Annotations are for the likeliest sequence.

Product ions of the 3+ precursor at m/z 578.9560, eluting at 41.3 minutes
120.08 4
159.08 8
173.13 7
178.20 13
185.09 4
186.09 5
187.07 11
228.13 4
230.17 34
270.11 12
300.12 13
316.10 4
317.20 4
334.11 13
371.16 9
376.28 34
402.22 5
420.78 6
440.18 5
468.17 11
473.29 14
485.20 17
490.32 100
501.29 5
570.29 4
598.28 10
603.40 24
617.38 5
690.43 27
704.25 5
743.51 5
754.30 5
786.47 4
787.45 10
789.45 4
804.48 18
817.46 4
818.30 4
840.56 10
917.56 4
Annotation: {"159.08": "a2", "185.09": "internal PS", "186.09": "internal AN", "187.07": "b2", "228.13": "internal NL", "230.17": "whole tag", "270.11": "b3-CH4SO", "300.12": "internal PSD", "316.10": "b3-H2O", "334.11": "b3", "371.16": "internal PSDA", "376.28": "y1", "473.29": "y2-NH3", "485.20": "internal PSDAN", "490.32": "y2", "598.28": "internal PSDANL", "603.40": "y3", "690.43": "y4", "704.25": "b7", "754.30": "b8-CH4SO", "786.47": "y5-H2O", "787.45": "y5-NH3", "804.48": "y5", "818.30": "b8", "917.56": "y6"}
Top candidate: DAM[+15.9949]PSDANLNSINK[+229.1629] (99%)
Mods: oxidation on M3 and a TMT 6/10/11-plex tag on K14
Chemical formula: C68[13C]4H120N19[15N]O27S
Calculated monoisotopic mass: 1733.8457 Da
Error: +0.3 ppm
Matched intensity: 81%
Cleavages seen: 9 of 13
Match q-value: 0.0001
From protein: Protein phosphatase 3 catalytic subunit alpha (Ppp3ca, P63328)
Neutral mass: 1733.846 Da

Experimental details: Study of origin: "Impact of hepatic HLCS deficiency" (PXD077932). The sample derives from Mus musculus. Sample conditions: run type: fraction series; material: liver; genotype: Hlcs floxed; time: 24 h fasted; tmt mix: eGFP-injected control and iCre-injected Hlcs liver knockout; fraction: 8. Enzyme used for proteolysis: trypsin. Fragmentation by HCD; spectra measured on Orbitrap Fusion Lumos.